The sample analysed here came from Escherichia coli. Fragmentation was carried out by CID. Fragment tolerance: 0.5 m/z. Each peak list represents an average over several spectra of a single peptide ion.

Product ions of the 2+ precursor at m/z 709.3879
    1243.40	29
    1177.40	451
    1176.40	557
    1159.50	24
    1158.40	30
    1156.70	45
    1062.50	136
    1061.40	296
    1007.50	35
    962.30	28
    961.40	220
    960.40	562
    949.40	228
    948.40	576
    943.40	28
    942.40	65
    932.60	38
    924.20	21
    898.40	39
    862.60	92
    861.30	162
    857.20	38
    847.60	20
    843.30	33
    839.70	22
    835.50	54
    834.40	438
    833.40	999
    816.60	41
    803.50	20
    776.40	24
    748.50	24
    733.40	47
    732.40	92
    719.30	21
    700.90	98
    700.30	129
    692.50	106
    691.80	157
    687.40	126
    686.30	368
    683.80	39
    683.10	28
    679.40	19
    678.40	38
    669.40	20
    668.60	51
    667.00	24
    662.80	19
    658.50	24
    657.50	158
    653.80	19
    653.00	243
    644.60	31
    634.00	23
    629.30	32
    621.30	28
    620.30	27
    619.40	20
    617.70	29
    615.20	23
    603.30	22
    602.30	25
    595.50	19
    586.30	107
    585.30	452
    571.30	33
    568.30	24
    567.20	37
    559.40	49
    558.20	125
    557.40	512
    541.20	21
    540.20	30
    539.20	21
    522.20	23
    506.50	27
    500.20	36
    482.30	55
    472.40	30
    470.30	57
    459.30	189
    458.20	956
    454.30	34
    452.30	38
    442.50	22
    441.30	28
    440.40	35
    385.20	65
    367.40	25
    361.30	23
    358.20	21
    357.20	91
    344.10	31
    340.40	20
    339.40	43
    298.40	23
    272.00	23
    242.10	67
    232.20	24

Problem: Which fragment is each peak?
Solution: 458.20 y4 | 557.40 y5 | 686.30 y6 | 833.40 y7 | 948.40 y8 | 1061.40 y9 | 1176.40 y10 | 653.00 y11^2 | 242.10 b2 | 357.20 b3 | 470.30 b4 | 585.30 b5 | 732.40 b6 | 861.30 b7 | 960.40 b8 | 1156.70 b10 | 540.20 y5-17 | 452.30 b4-18 | 567.20 b5-18 | 843.30 b7-18 | 942.40 b8-18 | 700.30 precursor-18^2 | 358.20 b3 M+1 | 459.30 y4 M+1 | 586.30 b5 M+1 | 687.40 y6 M+1 | 733.40 b6 M+1 | 834.40 y7 M+1 | 949.40 y8 M+1 | 961.40 b8 M+1 | 1062.50 y9 M+1 | 1177.40 y10 M+1

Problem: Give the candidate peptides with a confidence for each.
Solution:
1. LKDLDFEVPVSR, probability 99%

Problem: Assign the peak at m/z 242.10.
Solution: The annotation at m/z 242.10 is b2, which stands for the first 2 residues (LK), charge 1+.